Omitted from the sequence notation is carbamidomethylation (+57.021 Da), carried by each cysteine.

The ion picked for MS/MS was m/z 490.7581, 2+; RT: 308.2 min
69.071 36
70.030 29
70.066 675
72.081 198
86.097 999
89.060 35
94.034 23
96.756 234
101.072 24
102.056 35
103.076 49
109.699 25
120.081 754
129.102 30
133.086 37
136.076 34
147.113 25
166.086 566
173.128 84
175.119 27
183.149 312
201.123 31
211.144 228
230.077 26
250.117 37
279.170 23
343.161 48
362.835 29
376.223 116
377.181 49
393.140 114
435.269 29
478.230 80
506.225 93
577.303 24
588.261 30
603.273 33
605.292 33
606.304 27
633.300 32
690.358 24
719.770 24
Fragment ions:
| m/z | ion |
|---|---|
| 166.086 | y1 |
| 279.170 | y2 |
| 376.223 | y3 |
| 343.161 | b3 |
| 506.225 | b4 |
| 605.292 | b5 |
| 588.261 | b5-17 |
| 201.123 | a2 |
| 478.230 | a4 |
| 183.149 | internal-PI-28 |
| 211.144 | internal-PI |
| 230.077 | internal-DN |
| 377.181 | internal-NYV |
| 393.140 | internal-DNY |
| 70.066 | Imm-P |
| 72.081 | Imm-V |
| 86.097 | Imm-L/I |
| 120.081 | Imm-F |
| 136.076 | Imm-Y |
Likeliest peptide: IDNYVPIF [95%]
Modifications: none
Calculated monoisotopic mass: 979.5015 Da
Intensity explained: 82%
Bond coverage: 5 of 7
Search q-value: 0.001
Protein match: V-type proton ATPase subunit (TRIADDRAFT_37067, B3RJ29)
Residues: 343-350
Residues whose order the peaks leave open: I1-N3

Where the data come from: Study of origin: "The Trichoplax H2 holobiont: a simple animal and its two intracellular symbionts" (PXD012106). Sample species: Trichoplax sp. H2. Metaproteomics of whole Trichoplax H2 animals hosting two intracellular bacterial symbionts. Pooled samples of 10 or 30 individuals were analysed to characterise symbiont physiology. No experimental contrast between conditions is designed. The sample: material: whole animals. The proteins underwent trypsin digestion. Fragmentation: HCD; instrument: Q Exactive.